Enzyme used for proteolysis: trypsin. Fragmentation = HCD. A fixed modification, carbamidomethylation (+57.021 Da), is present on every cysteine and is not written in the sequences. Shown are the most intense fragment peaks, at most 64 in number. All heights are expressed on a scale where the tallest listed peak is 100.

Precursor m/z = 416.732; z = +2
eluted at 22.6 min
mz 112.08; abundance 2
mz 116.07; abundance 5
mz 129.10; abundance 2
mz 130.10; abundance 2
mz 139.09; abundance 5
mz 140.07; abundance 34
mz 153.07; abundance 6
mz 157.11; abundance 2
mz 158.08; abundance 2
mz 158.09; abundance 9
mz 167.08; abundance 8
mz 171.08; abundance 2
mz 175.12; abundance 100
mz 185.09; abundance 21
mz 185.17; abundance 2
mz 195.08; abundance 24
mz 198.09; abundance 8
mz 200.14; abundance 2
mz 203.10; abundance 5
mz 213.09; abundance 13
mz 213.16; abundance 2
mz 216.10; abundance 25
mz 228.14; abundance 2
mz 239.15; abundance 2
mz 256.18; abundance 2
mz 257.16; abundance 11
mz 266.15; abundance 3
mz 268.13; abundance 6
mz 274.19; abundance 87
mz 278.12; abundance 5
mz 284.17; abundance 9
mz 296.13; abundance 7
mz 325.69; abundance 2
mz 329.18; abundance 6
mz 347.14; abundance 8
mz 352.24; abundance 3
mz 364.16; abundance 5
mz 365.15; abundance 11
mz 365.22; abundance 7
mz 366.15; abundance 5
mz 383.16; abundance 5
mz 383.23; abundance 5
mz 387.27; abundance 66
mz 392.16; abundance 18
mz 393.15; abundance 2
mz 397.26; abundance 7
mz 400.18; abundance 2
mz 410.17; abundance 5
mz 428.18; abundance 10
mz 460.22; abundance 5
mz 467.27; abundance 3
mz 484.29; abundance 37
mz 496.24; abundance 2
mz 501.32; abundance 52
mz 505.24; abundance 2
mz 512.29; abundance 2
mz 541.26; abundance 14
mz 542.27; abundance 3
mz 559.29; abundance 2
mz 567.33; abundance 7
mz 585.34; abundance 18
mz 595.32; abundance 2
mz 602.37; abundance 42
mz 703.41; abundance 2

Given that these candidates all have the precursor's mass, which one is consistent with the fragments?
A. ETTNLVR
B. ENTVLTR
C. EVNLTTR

Answer: A (ETTNLVR).

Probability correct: 99%
Marked peaks: 157.11 y_1-H2O; 158.09 y_1-NH3; 175.12 y_1; 185.17 internal-LV-CO; 198.09 internal-TN-H2O; 200.14 internal-NL-CO; 203.10 a_2; 213.09 b_2-H2O; 213.16 internal-LV; 216.10 internal-TN; 228.14 internal-NL; 256.18 y_2-H2O; 257.16 y_2-NH3; 274.19 y_2; 329.18 internal-TNL; 387.27 y_3; 428.18 b_4-H2O; 484.29 y_4-NH3; 501.32 y_4; 585.34 y_5-NH3; 602.37 y_5; 703.41 y_6